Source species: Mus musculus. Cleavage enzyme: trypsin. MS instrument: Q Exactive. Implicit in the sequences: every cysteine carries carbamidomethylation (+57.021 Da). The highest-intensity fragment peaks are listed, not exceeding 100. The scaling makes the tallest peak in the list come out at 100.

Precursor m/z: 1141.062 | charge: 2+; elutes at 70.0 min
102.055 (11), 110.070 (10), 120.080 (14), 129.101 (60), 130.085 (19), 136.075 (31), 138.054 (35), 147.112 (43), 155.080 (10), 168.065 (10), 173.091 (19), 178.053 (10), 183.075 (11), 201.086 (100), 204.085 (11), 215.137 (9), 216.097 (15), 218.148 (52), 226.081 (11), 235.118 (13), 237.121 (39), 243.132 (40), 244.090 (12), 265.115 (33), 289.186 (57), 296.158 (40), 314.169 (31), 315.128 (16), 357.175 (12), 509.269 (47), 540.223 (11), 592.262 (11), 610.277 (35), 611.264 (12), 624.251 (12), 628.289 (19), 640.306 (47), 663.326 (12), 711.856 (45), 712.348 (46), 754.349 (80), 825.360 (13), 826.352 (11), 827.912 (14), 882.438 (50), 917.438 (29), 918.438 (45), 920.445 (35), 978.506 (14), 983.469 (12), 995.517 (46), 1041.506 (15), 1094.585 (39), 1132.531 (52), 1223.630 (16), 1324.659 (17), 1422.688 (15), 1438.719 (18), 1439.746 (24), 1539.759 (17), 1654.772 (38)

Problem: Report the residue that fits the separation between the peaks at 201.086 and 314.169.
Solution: The two peaks differ by 113.083; this matches leucine or isoleucine (L/I), residue mass 113.084.

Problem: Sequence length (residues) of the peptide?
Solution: Length: 21 residues.

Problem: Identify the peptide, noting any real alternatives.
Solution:
1) EALENANTNTEVLKNMGYAAK [0.99]

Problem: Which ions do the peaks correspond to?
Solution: 102.055 a1; 129.101 y1-H2O; 130.085 y1-NH3; 136.075 imm Y; 147.112 y1; 173.091 a2; 183.075 b2-H2O; 201.086 b2; 215.137 LE-CO internal; 216.097 NT internal; 218.148 y2; 226.081 EN-H2O internal; 243.132 LE internal; 244.090 EN internal; 289.186 y3; 296.158 b3-H2O; 314.169 b3; 315.128 ENA internal; 357.175 LEN internal; 509.269 y5; 540.223 b5-NH3; 610.277 b6-H2O; 611.264 b6-NH3; 628.289 b6; 640.306 y6; 754.349 y7; 825.360 b8-H2O; 826.352 b8-NH3; 882.438 y8; 978.506 y9-NH3; 995.517 y9; 1094.585 y10; 1132.531 parent-NH3^2; 1223.630 y11; 1438.719 y13; 1539.759 y14